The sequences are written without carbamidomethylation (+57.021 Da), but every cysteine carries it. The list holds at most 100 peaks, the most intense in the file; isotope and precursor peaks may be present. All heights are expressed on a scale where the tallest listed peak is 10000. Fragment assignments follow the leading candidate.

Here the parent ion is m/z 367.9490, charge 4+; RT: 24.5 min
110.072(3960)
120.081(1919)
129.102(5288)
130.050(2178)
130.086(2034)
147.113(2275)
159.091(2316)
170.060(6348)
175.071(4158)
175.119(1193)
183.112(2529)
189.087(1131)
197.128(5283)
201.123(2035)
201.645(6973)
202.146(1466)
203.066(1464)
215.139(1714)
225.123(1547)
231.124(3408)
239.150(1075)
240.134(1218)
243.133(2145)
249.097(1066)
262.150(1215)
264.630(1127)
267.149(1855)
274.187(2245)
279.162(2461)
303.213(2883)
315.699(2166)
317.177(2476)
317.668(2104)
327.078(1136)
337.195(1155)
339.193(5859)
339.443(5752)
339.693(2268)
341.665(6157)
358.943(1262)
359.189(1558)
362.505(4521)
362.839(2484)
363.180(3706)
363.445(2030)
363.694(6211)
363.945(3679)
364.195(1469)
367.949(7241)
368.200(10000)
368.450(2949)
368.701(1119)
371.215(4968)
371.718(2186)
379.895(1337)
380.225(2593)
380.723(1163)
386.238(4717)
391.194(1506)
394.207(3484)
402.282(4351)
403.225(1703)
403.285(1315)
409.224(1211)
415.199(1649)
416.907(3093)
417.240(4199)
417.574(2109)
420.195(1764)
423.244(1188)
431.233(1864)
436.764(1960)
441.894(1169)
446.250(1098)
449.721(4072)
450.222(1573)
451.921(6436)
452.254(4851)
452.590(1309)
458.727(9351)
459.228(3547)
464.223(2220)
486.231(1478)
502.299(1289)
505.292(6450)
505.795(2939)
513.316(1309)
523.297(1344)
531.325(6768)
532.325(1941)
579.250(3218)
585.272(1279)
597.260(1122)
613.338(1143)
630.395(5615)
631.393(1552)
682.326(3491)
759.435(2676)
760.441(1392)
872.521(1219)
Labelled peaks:
m/z 147.113: y1 +K
m/z 303.213: y2 +R
m/z 402.282: y3 +V
m/z 201.645: y3(2+)
m/z 531.325: y4 +E
m/z 630.395: y5 +V
m/z 315.699: y5(2+)
m/z 759.435: y6 +E
m/z 380.225: y6(2+)
m/z 872.521: y7 +I
m/z 436.764: y7(2+)
m/z 505.292: y8(2+) +H
m/z 337.195: y8(3+)
m/z 379.895: y9(3+) +K
m/z 451.921: y11(3+) +SE
m/z 339.193: y11(4+)
m/z 203.066: b2 +DS
m/z 597.260: b5 +EKH
m/z 420.195: b7(2+) +IE
m/z 129.102: y1-H2O
m/z 130.086: y1-NH3
m/z 513.316: y4-H2O
m/z 371.215: y6-H2O(2+)
m/z 579.250: b5-H2O
m/z 175.071: a2
m/z 363.445: precursor-H2O(4+)
m/z 363.694: precursor-NH3(4+)
m/z 367.949: precursor(4+)
m/z 110.072: imm(H)
m/z 202.146: y3(2+)+i
m/z 339.443: y11(4+)+i
m/z 339.693: y11(4+)+2i
m/z 363.945: precursor-NH3(4+)+i
m/z 364.195: precursor-NH3(4+)+2i
m/z 368.200: precursor(4+)+i
m/z 368.450: precursor(4+)+2i
m/z 368.701: precursor(4+)+3i
m/z 371.718: y6-H2O(2+)+i
m/z 403.285: y3+i
m/z 452.254: y11(3+)+i
m/z 452.590: y11(3+)+2i
m/z 505.795: y8(2+)+i
m/z 532.325: y4+i
m/z 631.393: y5+i
m/z 760.441: y6+i
Leading candidate: DSEKHIEVEVRK
Reliability: secure, 99%
Mods: none
Formula: C62H105N19O22
Monoisotopic mass: 1467.7682 Da
Precursor mass error: -0.9 ppm
Bond coverage: 11 of 11
Species: Homo sapiens
Residues the ladder does not order: none

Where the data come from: Sample species: Homo sapiens. The proteins had been digested by trypsin. Fragmentation technique: HCD.